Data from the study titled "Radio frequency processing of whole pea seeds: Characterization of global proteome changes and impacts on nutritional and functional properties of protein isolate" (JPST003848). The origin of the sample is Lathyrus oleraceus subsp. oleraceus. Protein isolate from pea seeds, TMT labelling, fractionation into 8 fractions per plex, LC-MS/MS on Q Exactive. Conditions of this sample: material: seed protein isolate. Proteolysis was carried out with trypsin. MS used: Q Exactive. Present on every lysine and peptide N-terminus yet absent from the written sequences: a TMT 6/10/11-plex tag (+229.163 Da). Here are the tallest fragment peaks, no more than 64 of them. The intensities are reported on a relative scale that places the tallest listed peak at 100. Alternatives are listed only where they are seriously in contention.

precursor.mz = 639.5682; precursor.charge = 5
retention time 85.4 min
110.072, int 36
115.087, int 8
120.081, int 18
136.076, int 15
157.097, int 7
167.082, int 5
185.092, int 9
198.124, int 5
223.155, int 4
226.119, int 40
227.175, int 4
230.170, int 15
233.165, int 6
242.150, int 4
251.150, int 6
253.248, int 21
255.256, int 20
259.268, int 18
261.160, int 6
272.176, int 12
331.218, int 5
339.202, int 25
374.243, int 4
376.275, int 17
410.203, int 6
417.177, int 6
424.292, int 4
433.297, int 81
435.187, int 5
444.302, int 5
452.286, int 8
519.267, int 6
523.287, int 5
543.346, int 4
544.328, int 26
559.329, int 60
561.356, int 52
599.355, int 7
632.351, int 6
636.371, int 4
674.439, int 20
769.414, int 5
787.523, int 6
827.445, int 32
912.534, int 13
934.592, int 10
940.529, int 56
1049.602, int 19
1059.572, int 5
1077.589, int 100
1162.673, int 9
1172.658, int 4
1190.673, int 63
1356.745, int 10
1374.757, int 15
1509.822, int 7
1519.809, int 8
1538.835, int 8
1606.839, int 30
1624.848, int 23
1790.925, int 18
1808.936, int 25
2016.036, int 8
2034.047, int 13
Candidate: TIDPNGLHLPSYSPSPQLIFIIQGK
Confidence: secure
Competing matches: none found
Mods: only the fixed ones; Calculated mass: 3192.7953 Da; Explained intensity: 89%; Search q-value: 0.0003; Observed mass: 3192.805 Da
Labelled peaks: 1077.589 b8; 433.297 y2; 1190.673 b9; 559.329 b3; 940.529 b7; 561.356 y3; 226.119 internal PQ; 110.072 H immonium; 827.445 b6; 1606.839 b13-H2O; 544.328 y3-NH3; 339.202 internal PQL; 1808.936 b15; 1624.848 b13; 674.439 y4; 1790.925 b15-H2O; 120.081 F immonium; 376.275 y1; 230.170 tag ion; 1374.757 b11; 136.076 Y immonium; 2034.047 b17; 912.534 a7; 934.592 y6; 1356.745 b11-H2O; 1162.673 a9; 185.092 internal PS; 1519.809 b12-H2O; 452.286 internal PQLI; 2016.036 b17-H2O; 599.355 internal PQLIF; 157.097 internal PS-CO; 632.351 internal PNGLHL; 233.165 internal IF-CO; 519.267 internal PNGLH; 261.160 internal IF; 787.523 y5; 410.203 internal PSPQ; 251.150 internal LH; 167.082 internal PS-H2O; 523.287 internal PSPQL; 769.414 b12 2+; 198.124 internal PQ-CO; 435.187 internal PSYS; 444.302 b2; 331.218 b1; 1059.572 b8-H2O; 242.150 internal QL; 223.155 internal LH-CO; 374.243 internal LIF; 1172.658 b9-H2O; 636.371 internal PSPQLI; 227.175 internal LI; 543.346 y3-H2O